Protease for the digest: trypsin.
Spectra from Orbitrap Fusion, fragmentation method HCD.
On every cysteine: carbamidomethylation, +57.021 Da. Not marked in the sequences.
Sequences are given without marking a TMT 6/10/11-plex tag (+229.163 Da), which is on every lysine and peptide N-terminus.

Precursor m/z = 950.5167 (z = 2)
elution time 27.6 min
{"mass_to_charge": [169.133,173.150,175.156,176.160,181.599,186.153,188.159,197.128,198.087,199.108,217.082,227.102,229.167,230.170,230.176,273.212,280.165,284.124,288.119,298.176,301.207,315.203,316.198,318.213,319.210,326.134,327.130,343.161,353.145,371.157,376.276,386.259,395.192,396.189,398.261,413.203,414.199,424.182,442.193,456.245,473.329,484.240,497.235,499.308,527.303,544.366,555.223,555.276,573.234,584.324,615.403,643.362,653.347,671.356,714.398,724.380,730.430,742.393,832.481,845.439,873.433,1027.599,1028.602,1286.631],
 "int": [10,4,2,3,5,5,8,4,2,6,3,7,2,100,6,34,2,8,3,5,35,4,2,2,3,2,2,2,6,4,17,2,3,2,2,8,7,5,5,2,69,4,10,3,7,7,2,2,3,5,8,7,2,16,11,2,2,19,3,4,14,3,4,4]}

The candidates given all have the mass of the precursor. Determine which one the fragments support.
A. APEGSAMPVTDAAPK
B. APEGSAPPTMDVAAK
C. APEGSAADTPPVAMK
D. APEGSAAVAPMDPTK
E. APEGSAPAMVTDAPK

A fits best. Counting the matched b and y ions gives 13 for A, 7 for B, 7 for C, 7 for D and 9 for E.

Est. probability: 0.99
Peak assignments: 169.133 = int. PV-CO; 197.128 = int. PV; 199.108 = int. PE-CO; 217.082 = int. TD; 227.102 = int. PE; 230.170 = tag ion; 273.212 = a1; 280.165 = int. PVT-H2O; 284.124 = int. PEG; 288.119 = int. TDA; 298.176 = int. PVT; 301.207 = b1; 371.157 = int. PEGS; 376.276 = y1; 398.261 = b2; 413.203 = int. PVTD; 442.193 = int. PEGSA; 473.329 = y2; 484.240 = int. PVTDA; 499.308 = a3; 527.303 = b3; 544.366 = y3; 555.276 = int. PVTDAA; 573.234 = int. PEGSAM; 584.324 = b4; 615.403 = y4; 643.362 = a5; 653.347 = b5-H2O; 671.356 = b5; 714.398 = a6; 724.380 = b6-H2O; 730.430 = y5; 742.393 = b6; 845.439 = a7; 873.433 = b7; 1027.599 = y8; 1028.602 = y8 isotope